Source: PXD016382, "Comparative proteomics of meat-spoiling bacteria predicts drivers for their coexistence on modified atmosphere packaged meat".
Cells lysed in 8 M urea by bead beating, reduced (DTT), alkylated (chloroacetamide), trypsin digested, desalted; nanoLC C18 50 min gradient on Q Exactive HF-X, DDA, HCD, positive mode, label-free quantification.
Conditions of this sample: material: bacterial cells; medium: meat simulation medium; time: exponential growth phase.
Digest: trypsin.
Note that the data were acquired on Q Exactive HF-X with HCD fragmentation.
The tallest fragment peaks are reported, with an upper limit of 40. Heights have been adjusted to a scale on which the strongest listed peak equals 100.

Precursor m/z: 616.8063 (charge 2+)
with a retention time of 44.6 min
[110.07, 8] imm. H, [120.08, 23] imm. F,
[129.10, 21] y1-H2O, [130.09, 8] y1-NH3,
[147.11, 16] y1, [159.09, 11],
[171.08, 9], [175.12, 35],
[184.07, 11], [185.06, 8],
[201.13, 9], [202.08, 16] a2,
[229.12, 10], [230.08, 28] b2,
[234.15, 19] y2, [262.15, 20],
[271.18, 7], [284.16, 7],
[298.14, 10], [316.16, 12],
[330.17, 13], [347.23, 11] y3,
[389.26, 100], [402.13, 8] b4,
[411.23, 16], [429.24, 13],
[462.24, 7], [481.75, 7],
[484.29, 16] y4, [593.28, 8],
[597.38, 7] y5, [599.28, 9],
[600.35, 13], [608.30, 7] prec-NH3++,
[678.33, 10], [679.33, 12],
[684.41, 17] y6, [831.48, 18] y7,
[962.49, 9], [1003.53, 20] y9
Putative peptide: NDGDFSLHLSK - 99%
Mods: none
Molecular formula: C53H81N15O19
Monoisotopic mass: 1231.5833 Da
Precursor error: +11.9 ppm
Share of listed intensity explained: 40%
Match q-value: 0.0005
Source protein: Biotin carboxyl carrier protein of acetyl-CoA carboxylase (accB, A0AB35FYD1)
Position in protein: 26-36
Taxon: Leuconostoc gelidum
Specificity: one end was not made by the enzyme
Order taken from the database: N1-D2, G3-D4